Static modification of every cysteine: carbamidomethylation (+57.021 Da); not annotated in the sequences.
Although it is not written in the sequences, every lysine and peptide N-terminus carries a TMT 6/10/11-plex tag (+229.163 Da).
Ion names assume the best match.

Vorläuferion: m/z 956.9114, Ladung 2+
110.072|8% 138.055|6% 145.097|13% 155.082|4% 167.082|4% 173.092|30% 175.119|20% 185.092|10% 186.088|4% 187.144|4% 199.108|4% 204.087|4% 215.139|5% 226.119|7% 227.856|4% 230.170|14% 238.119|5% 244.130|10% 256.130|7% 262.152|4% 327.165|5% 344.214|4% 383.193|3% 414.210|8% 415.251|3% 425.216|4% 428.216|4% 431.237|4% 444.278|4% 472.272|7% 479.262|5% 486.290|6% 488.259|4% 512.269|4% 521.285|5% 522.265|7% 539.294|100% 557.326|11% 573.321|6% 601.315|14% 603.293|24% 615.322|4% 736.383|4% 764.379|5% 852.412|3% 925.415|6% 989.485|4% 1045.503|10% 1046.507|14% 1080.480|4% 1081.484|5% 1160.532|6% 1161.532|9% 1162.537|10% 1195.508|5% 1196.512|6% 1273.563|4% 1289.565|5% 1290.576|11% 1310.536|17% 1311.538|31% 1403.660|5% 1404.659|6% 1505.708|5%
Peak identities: y_1 +R at 175.12; y_2 +S at 262.15; y_5 +PPM[+15.9949] at 603.29; b_2 +GG at 344.21; b_3 +Q at 472.27; b_4 +E at 601.32; b_5 +Y at 764.38; b_8 +SND at 1080.48; b_9 +D at 1195.51; b_10 +D at 1310.54; y_5-CH4SO at 539.29; a_3 at 444.28; a_4 at 573.32; a_5 at 736.38; whole tag at 230.17; b_8 M+1 at 1081.48; b_9 M+1 at 1196.51
Possible identities:
- GGQEYSNDDDPPM[+15.9949]SR [0.99]
PTMs: oxidation on M13; Molecular formula: C74[13C]4H118N21[15N]O32S; Theoretical neutral mass: 1911.8108 Da; Backbone bonds with an ion: 9 of 14; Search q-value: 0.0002; From protein: RE70333p (cg1316, Q9VZE4); Residues: 15-29; Species: Drosophila melanogaster; Neutral mass: 1911.808 Da

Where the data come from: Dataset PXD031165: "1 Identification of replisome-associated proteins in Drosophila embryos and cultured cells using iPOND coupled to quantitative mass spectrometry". Sample species: Drosophila melanogaster. Experimental condition: extract: iPOND streptavidin pull-down of EdU-labelled nascent chromatin; multiplexed conditions: EdU pulse and thymidine chase replicates. Peptides were generated by digestion with trypsin. Fragmentation by HCD.